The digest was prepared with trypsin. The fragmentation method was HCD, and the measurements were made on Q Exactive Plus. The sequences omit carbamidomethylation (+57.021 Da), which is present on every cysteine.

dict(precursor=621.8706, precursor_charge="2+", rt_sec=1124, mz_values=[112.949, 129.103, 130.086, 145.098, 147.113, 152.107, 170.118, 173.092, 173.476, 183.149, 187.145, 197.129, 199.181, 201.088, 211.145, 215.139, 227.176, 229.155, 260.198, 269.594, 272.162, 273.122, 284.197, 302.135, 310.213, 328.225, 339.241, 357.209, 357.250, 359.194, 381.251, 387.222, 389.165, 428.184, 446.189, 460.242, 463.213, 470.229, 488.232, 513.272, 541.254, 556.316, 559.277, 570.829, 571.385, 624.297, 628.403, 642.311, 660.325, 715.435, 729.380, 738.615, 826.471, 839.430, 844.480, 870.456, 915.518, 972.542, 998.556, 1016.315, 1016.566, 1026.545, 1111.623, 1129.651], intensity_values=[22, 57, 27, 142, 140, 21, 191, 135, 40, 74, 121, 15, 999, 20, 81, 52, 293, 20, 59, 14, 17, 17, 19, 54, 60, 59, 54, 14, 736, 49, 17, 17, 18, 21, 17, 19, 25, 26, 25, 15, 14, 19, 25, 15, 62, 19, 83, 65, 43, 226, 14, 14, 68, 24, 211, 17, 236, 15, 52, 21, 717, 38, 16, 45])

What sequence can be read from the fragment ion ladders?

The precursor at m/z 621.8706 with charge 2+ has a neutral mass of 1241.727 Da.

y-ion series, C-terminus onward, starting at 19.018 (water plus a proton):
y1 147.113: +128.095 = K
y2 260.198: +113.085 = L/I
y3 357.250: +97.052 = P
y? 571.385: +214.135 = a mass that would fit L/I + T
y? 628.403: +57.018 = G
y? 715.435: +87.032 = S
y? 844.480: +129.045 = E
y? 915.518: +71.038 = A
y? 1016.566: +101.048 = T
y? 1129.651: +113.085 = L/I
Remainder from the last y ion to MH+: 113.08 = L/I

The b-ion series, read from the N-terminus, with a start of 1.007 (one proton):
b2 227.176: +226.169 = perhaps L/I + L/I
b3 328.225: +101.049 = T

Together the steps give LLTAESG{214.135}PLK, with each open stretch written as its mass. I and L are not distinguished.

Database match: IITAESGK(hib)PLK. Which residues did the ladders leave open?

K(hib) weighs 214.132, for the gap of 214.135.
Calculated mass 1241.723 Da; observed 1241.727 Da.

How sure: 0.90
Identified fragments: [(129.103, "y_1-H2O"), (130.086, "y_1-NH3"), (145.098, "internal-TA-CO"), (147.113, "y_1"), (173.092, "internal-TA"), (183.149, "internal-PL-CO"), (187.145, "internal-IT-CO"), (197.129, "internal-IT-H2O"), (199.181, "a_2"), (201.088, "internal-AE"), (211.145, "internal-PL"), (215.139, "internal-IT"), (227.176, "b_2"), (260.198, "y_2"), (272.162, "internal-GK(hib)"), (302.135, "internal-TAE"), (310.213, "b_3-H2O"), (328.225, "b_3"), (339.241, "y_3-H2O"), (357.250, "y_3"), (359.194, "internal-SGK(hib)"), (381.251, "b_4-H2O"), (389.165, "internal-TAES"), (571.385, "y_4"), (628.403, "y_5"), (715.435, "y_6"), (826.471, "y_7-H2O"), (844.480, "y_7"), (915.518, "y_8"), (998.556, "y_9-H2O"), (1016.566, "y_9"), (1129.651, "y_10")]